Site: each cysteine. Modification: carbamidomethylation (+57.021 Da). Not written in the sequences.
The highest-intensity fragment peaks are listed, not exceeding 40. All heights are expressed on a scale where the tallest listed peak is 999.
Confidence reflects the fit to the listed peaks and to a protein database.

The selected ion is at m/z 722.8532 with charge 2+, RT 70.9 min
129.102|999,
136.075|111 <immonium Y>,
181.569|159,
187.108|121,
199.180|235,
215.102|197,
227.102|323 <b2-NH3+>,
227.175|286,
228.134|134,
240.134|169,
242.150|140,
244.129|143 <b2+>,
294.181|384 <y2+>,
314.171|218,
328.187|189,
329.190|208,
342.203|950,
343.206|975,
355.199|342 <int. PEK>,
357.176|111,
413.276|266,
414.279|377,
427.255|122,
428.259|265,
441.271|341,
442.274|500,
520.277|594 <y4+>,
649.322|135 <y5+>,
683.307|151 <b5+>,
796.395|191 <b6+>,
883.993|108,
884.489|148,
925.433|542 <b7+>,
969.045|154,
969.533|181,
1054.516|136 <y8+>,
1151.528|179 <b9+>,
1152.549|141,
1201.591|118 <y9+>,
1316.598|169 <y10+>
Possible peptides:
1) KDFYELEPEKF [very strong, 99%]
Chemical formula: C69H97N13O21; Precursor error: -0.2 ppm; Source protein: Glycogen phosphorylase, brain form (PYGB, P11216); Protein's organism: Homo sapiens; Order not shown by the fragments: Y4-E5, P8-E9, K10-F11

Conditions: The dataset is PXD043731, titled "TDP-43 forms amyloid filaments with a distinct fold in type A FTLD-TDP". The sample analysed here came from Homo sapiens. The peptides result from digestion with chymotrypsin. Instrument: Orbitrap Eclipse (fragmentation by HCD).